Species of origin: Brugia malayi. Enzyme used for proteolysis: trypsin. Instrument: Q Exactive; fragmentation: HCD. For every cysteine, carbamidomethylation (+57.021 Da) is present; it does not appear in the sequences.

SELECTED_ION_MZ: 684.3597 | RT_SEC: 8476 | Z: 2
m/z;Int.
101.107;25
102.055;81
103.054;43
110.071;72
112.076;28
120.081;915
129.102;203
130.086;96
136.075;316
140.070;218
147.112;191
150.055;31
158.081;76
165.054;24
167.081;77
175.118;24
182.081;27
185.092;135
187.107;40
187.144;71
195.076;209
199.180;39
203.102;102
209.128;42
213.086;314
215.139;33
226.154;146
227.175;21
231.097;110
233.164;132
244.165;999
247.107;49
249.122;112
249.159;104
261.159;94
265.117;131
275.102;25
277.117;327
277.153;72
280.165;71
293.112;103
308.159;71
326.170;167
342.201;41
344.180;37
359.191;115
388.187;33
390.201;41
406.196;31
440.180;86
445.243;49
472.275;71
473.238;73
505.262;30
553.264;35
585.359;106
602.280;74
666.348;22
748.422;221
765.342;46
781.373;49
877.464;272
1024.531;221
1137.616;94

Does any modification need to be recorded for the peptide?
None to report.

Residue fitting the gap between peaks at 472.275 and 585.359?
Delta = 113.084; match: leucine or isoleucine (L/I) (residue mass 113.084).

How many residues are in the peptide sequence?
Number of residues: 11.

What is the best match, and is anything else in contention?
ETLFEYLLDPK [0.99]

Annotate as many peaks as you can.
101.107 -> K immonium | 102.055 -> a1 | 120.081 -> F immonium | 129.102 -> y1-H2O | 130.086 -> y1-NH3 | 136.075 -> Y immonium | 147.112 -> y1 | 187.144 -> internal TL-CO | 199.180 -> internal LL-CO | 203.102 -> a2 | 213.086 -> b2-H2O | 215.139 -> internal TL | 226.154 -> y2-H2O | 227.175 -> internal LL | 231.097 -> b2 | 233.164 -> internal LF-CO | 244.165 -> y2 | 249.122 -> internal FE-CO | 249.159 -> internal YL-CO | 261.159 -> internal LF | 265.117 -> internal EY-CO | 275.102 -> internal EY-H2O | 277.117 -> internal FE | 277.153 -> internal YL | 293.112 -> internal EY | 326.170 -> b3-H2O | 342.201 -> internal LLD | 344.180 -> b3 | 359.191 -> y3 | 388.187 -> internal EYL-H2O | 390.201 -> internal LFE | 406.196 -> internal EYL | 440.180 -> internal FEY | 472.275 -> y4 | 473.238 -> b4-H2O | 505.262 -> internal YLLD | 553.264 -> internal LFEY | 585.359 -> y5 | 602.280 -> b5-H2O | 748.422 -> y6 | 765.342 -> b6-H2O | 877.464 -> y7 | 1024.531 -> y8 | 1137.616 -> y9

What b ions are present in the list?
b2 and b3.

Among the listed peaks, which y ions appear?
y1, y2, y3, y4, y5, y6, y7, y8 and y9.

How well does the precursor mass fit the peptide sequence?
That is an error of +2.1 ppm, since the calculated m/z is 684.3583.

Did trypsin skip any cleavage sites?
Zero.